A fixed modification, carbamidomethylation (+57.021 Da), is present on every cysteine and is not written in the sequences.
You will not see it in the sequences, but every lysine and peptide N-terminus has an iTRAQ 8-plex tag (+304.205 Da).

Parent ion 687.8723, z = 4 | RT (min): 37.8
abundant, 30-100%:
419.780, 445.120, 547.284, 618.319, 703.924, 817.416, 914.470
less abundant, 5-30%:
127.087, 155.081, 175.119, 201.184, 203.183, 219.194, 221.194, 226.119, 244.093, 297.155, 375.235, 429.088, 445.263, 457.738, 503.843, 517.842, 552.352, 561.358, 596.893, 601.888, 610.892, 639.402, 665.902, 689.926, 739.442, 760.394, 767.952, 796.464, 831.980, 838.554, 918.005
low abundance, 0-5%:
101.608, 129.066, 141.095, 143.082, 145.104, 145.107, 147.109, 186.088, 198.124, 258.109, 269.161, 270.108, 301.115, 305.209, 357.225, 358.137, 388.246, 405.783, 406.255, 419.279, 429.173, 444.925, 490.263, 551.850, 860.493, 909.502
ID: TKPVSVGEAGGAGDPGAAAGDSLR
Conf.: 99%
Modified residues: only the fixed ones; Molecular formula: C102[13C]14H194N34[15N]2O40; Monoisotopic mass: 2747.4663 Da; Precursor mass error: -2.3 ppm; Protein match: Nonsense-mediated mRNA decay factor SMG8 (Smg8, D3ZQ80); Position in protein: 94-117; Neutral mass: 2747.460 Da; Order taken from the database: P3-V4, S22-L23
Ion assignments: y10 at 914.470; b8(2+) at 703.924; b2(2+) at 419.780; y6 at 618.319; y9 at 817.416; y5 at 547.284; y3 at 375.235; b14(2+) at 918.005; internal PG at 155.081; internal PGA at 226.119; b4(2+) at 517.842; y10(2+) at 457.738; b11(2+) at 796.464; y1 at 175.119; y8 at 760.394; b5-18(2+) at 552.352; b9(2+) at 739.442; b6(2+) at 610.892; b5(2+) at 561.358; b7(2+) at 639.402; b10(2+) at 767.952; b2 at 838.554; internal PGAA at 297.155; b6-18(2+) at 601.888; internal PG-28 at 127.087; internal AGD at 244.093; b12(2+) at 831.980; b1 at 406.255; internal AGG at 186.088; internal AG at 129.066; y3-18 at 357.225; b13(2+) at 860.493; internal GAGD at 301.115; internal AA at 143.082; b14-17(2+) at 909.502; y4 at 490.263; internal GEA at 258.109; whole tag at 305.209; internal GDP at 270.108

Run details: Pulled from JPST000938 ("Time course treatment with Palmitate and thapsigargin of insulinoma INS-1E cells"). Sample origin: Rattus rattus. Experimental condition: material: INS-1E insulinoma cells; strain: INS-1E. The protease here was trypsin. Which instrument and fragmentation? LTQ Orbitrap Velos and HCD.